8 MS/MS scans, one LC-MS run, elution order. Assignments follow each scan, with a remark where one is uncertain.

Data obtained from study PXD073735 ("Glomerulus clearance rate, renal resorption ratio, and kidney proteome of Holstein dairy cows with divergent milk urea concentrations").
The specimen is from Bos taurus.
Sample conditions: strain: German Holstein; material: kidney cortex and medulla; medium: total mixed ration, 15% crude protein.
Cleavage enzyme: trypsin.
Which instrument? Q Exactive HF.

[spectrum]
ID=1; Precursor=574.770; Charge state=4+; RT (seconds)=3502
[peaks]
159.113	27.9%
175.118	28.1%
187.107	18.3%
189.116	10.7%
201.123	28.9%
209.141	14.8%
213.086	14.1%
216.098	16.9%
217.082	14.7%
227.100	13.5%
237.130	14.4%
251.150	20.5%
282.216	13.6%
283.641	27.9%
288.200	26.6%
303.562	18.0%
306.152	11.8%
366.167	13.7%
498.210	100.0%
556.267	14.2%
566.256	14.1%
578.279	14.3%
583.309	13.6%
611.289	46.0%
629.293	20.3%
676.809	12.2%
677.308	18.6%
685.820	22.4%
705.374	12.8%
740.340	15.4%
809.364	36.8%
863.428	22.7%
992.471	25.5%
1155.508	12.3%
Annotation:
ion	m/z
y6	705.37
y8 +GT	863.43
y9 +E	992.47
y10(2+) +Y	578.28
y12(2+) +NT	685.82
b4	498.21
b5 +L	611.29
b5(2+)	306.15
b6 +E	740.34
y12-H2O(2+)	676.81
y12-NH3(2+)	677.31
b3-H2O	366.17
b7-H2O	809.36
a2	209.14
internal SV-CO	159.11
internal SV	187.11
internal NT	216.10
internal ES	217.08
internal IH	251.15
Shortlist:
1. HVM[Oxidation]NLESVNTYEGTHDIHAL [85%]
Protein's organism: Bos taurus

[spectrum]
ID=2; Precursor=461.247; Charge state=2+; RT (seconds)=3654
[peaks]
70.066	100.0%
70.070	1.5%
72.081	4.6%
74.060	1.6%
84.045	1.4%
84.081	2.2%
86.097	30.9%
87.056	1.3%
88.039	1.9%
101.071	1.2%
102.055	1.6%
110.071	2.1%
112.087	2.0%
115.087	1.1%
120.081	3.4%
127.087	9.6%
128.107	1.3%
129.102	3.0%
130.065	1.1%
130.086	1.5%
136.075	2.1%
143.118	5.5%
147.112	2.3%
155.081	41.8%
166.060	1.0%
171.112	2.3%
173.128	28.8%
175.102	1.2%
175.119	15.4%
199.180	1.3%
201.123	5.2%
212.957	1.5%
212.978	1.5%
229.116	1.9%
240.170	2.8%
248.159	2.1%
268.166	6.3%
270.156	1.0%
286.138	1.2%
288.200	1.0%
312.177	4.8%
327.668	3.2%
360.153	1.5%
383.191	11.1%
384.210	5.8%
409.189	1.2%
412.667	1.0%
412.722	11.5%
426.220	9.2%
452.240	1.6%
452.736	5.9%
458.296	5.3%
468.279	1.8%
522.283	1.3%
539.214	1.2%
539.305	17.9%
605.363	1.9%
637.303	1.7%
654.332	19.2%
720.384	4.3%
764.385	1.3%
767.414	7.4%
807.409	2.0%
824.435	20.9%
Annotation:
ion	m/z
y1 +R	175.12
y2 +H	312.18
y3 +N	426.22
y4 +L	539.31
y4(2+)	270.16
y5 +D	654.33
y5(2+)	327.67
y6 +L	767.41
y6(2+)	384.21
y7 +G	824.44
y7(2+)	412.72
b2 +PG	155.08
b3 +L	268.17
b4 +D	383.19
y3-NH3	409.19
y4-NH3	522.28
y5-NH3	637.30
y7-NH3	807.41
a2	127.09
a3	240.17
p-H2O(2+)	452.24
p-NH3(2+)	452.74
internal GL-CO	143.12
internal GL	171.11
internal LD-CO	201.12
internal LD	229.12
internal GLD	286.14
imm. P	70.07
imm. L/I	86.10
imm. N	87.06
imm. D	88.04
imm. H	110.07
imm. R-NH3	112.09
Shortlist:
1. PGLDLNHR [99%]
Protein's organism: Bos taurus

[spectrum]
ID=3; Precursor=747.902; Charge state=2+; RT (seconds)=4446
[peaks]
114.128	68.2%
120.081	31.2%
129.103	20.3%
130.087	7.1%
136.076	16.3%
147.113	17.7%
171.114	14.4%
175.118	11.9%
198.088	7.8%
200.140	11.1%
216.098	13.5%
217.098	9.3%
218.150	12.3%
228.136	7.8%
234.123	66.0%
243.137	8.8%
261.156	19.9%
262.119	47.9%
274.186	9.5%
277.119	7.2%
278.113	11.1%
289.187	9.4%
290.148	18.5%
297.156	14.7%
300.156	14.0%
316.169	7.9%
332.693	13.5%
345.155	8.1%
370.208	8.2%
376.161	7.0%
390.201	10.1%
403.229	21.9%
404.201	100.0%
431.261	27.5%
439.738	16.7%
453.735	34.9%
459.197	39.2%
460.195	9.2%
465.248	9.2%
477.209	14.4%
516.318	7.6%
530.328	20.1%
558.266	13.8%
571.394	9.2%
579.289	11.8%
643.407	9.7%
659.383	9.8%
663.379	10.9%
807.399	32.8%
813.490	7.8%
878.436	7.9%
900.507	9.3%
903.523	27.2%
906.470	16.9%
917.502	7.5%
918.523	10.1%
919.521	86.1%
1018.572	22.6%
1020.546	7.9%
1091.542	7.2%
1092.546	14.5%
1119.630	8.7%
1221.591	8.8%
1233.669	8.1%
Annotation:
ion	m/z
y1 +K	147.11
y2 +N	261.16
y4 +GI	431.26
y5 +V	530.33
y6 +I	643.41
y8 +P[Oxidation]Y	919.52
y10 +TV	1119.63
y11 +N	1233.67
b2 +NF	262.12
b3 +N	376.16
b4 +T	477.21
y1-H2O	129.10
y1-NH3	130.09
b4-H2O	459.20
b5-H2O	558.27
a2	234.12
internal P[Oxidation]YI	390.20
imm. F	120.08
imm. Y	136.08
Shortlist:
1. NFNTVP[Oxidation]YIVGINK [75%]

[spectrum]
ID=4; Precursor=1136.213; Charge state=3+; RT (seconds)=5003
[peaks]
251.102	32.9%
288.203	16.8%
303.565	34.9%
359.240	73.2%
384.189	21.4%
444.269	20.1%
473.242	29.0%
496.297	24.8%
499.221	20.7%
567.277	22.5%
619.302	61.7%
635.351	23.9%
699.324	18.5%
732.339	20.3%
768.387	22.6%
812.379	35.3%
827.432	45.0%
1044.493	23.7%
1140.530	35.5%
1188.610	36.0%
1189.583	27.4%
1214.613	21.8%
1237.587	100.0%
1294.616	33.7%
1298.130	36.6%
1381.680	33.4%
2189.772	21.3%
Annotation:
ion	m/z
y2 +LR	288.20
y3 +A	359.24
y4 +H	496.30
y10	1140.53
y11 +P	1237.59
y11(2+)	619.30
y12 +G	1294.62
y25(2+)	1298.13
b2 +SY	251.10
b7	812.38
y14-NH3(2+)	732.34
internal PSQA	384.19
Shortlist:
1. SYIEGYVPSQADVAVFEAVSGPPPADLC[Trioxidation]HALR [35%]

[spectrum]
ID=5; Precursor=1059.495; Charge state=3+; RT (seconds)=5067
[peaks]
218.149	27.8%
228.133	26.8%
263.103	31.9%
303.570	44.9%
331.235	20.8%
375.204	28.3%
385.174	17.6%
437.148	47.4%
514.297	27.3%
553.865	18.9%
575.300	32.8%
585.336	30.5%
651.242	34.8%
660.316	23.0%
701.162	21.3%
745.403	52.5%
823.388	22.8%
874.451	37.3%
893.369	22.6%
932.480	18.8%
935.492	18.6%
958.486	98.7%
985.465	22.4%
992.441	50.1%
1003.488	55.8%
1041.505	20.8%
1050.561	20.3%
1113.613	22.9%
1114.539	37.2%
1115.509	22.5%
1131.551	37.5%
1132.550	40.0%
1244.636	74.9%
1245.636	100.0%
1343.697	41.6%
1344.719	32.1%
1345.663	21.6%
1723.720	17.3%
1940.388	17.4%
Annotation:
ion	m/z
y2 +AK	218.15
y3 +L	331.24
y5 +DE	575.30
y7 +GI	745.40
y8 +E	874.45
y9 +E	1003.49
y10 +Q	1131.55
y11 +I	1244.64
y12 +V	1343.70
b2 +NL	228.13
b3 +F	375.20
b8	893.37
b9 +V	992.44
y9-H2O	985.47
y10-NH3	1114.54
y20-NH3(2+)	1132.55
internal FD	263.10
internal C[Propionamide]FD	437.15
y11 M+1	1245.64
Shortlist:
1. NLFC[Propionamide]SADAVC[Propionamide]FDVDSTVIQEEGIDELAK isolated at M+3 [90%]
Protein's organism: Bos taurus

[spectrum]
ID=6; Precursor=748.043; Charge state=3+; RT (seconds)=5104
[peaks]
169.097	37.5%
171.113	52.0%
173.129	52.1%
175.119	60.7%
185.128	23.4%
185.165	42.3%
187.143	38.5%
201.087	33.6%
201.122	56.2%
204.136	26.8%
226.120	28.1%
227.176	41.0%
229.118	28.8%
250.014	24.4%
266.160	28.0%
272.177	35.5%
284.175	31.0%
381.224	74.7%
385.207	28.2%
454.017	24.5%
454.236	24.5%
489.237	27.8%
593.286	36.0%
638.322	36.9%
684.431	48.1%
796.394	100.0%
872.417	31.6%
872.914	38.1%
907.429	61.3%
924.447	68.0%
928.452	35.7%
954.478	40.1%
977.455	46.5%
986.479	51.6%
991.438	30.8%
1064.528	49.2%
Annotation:
ion	m/z
y2 +HK	284.18
y3 +P	381.22
y5 +EQ	638.32
y7 +SA	796.39
y8 +Q	924.45
y15(2+)	928.45
b2 +LG	171.11
b4 +VD	385.21
y2-H2O	266.16
y8-NH3	907.43
y16-NH3(2+)	977.46
b10-H2O(2+)	593.29
Shortlist:
1. LGVDLDRWM[Oxidation]TIQSAEQPHK isolated at M+2 [80%]
2. LGVDLDRW[Oxidation]MTIQSAEQPHK isolated at M+2 [10%]
The fragments leave the site open.
Protein's organism: Bos taurus

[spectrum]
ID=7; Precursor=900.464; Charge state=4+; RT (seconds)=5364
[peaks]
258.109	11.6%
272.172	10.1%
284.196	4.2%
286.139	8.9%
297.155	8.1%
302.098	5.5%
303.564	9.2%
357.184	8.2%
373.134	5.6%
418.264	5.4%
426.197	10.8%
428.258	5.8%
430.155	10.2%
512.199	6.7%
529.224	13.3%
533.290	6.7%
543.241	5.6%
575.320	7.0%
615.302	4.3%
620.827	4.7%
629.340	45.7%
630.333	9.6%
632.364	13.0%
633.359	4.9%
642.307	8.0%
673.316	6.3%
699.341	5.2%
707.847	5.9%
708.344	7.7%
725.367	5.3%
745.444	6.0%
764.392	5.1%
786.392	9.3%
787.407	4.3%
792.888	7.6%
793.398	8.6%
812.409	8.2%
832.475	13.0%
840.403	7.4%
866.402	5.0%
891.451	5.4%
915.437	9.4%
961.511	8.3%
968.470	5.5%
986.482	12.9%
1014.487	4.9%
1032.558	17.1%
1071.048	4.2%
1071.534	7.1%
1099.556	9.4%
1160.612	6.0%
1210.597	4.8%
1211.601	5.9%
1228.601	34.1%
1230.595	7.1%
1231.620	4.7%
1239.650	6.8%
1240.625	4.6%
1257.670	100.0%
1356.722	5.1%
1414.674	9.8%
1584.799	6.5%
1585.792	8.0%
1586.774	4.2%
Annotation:
ion	m/z
y4	418.26
y5 +D	533.29
y6 +V	632.36
y7 +L	745.44
y8 +S	832.48
y9 +E	961.51
y10 +A	1032.56
y11 +Q	1160.61
y12 +P	1257.67
y12(2+)	629.34
y13 +V	1356.72
b7	673.32
b8 +L	786.39
b9 +E	915.44
b10 +A	986.48
b11 +L	1099.56
b12 +E	1228.60
b13 +W	1414.67
b15 +LG	1584.80
y12-H2O	1239.65
y12-NH3	1240.63
y12-NH3(2+)	620.83
b5-H2O	426.20
b10-H2O	968.47
b12-H2O	1210.60
b12-NH3	1211.60
internal EQ	258.11
internal LGL	284.20
internal LGD	286.14
internal PQA	297.16
internal GDE	302.10
internal DEQ	373.13
internal GDEQ	430.16
b15 M+1	1585.79
Shortlist:
1. LGGDTTQLEALEWLGLLGDEQVPQAESLVDALSK isolated at M+3 [90%]
2. LGGDTTQLEALEWLGLLGDEQ[Deamidated]VPQAESLVDALSK isolated at M+2 [5%]
Either deamidation, or the instrument picked a heavier isotope.
Protein's organism: Bos taurus

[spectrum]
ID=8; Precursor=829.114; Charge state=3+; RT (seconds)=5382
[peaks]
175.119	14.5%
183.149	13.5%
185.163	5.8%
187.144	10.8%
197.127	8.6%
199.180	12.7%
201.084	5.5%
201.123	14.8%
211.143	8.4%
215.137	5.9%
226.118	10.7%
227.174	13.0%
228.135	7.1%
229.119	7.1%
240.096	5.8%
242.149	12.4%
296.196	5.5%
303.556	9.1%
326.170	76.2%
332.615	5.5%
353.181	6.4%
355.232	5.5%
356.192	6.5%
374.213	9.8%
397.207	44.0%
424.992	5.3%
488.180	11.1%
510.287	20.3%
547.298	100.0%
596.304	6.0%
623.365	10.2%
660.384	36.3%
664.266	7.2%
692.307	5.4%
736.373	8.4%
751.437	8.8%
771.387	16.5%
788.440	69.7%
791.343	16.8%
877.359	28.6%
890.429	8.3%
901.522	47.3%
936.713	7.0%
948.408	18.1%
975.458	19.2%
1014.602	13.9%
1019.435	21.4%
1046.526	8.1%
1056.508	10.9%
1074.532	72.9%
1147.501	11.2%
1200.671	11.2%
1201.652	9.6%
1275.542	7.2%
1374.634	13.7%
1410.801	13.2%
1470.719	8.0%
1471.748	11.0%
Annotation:
ion	m/z
y1 +R	175.12
y4 +PQF	547.30
y5 +L	660.38
y6 +Q	788.44
y7 +L	901.52
y8 +L	1014.60
y10 +DA	1200.67
y12 +PL	1410.80
b10	975.46
b11 +V	1074.53
b15	1470.72
b11-H2O	1056.51
a11	1046.53
internal LP-CO	183.15
internal VP	197.13
internal LL-CO	199.18
internal LD-CO	201.12
internal LP	211.14
internal PQ	226.12
internal LL	227.17
internal LD	229.12
internal LQ	242.15
internal PLD	326.17
internal LLQ	355.23
internal PLDA	397.21
internal PM[Oxidation]GAD	488.18
internal PLDAL	510.29
Shortlist:
1. LGLPM[Oxidation]GADGFVPLDALLQLPQFR isolated at M+1 [85%]
Protein's organism: Bos taurus